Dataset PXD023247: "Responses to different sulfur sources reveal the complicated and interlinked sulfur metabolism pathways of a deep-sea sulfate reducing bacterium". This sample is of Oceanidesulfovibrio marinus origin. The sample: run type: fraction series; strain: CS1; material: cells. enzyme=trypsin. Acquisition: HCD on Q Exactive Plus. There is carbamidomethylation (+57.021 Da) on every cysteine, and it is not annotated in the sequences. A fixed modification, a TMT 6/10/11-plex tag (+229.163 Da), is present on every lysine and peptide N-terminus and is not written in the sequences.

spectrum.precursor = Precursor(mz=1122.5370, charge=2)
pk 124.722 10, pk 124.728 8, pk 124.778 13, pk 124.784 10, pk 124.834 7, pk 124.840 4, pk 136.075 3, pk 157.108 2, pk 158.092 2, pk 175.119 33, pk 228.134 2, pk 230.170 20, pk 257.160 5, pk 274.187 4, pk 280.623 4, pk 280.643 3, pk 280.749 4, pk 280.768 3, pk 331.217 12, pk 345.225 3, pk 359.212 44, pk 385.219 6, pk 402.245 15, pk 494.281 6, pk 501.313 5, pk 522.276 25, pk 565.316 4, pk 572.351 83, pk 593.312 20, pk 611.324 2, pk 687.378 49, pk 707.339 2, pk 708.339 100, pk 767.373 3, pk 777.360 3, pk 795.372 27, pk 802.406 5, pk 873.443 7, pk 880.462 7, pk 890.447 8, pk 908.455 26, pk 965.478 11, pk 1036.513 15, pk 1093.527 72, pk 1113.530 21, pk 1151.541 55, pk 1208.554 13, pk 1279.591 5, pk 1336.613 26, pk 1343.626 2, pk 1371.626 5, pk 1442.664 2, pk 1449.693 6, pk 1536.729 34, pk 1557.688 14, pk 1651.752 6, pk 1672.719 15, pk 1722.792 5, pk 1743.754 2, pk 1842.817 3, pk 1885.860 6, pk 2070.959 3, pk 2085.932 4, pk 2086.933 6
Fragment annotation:
136.075 → immonium Y
157.108 → y1-H2O
158.092 → y1-NH3
175.119 → y1
228.134 → internal AVG
230.170 → cleaved tag
257.160 → y2-NH3
274.187 → y2
331.217 → a1
345.225 → y3
359.212 → b1
385.219 → y4-NH3
402.245 → y4
494.281 → a2
501.313 → y5
522.276 → b2
565.316 → a3
572.351 → y6
593.312 → b3
687.378 → y7
708.339 → b4
767.373 → a5
777.360 → b5-H2O
795.372 → b5
802.406 → y8
873.443 → y9
880.462 → a6
890.447 → b6-H2O
908.455 → b6
965.478 → b7
1036.513 → b8
1093.527 → y11
1113.530 → precursor-H2O 2+
1151.541 → b9
1208.554 → b10
1279.591 → y13
1336.613 → y14
1343.626 → a11
1371.626 → b11
1442.664 → b12
1449.693 → y15
1536.729 → y16
1557.688 → b13
1651.752 → y17
1672.719 → b14
1722.792 → y18
1743.754 → b15
1842.817 → b16
1885.860 → y19
Peptide call: EYADSIGADGYADDAVGAVR
ID confidence: very high
Elemental formula: C93[13C]4H147N24[15N]O36
Calculated monoisotopic mass: 2243.0545 Da
Precursor error: +2.2 ppm
Cleavages seen: 19 of 19
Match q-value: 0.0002
Residues the ladder does not order: none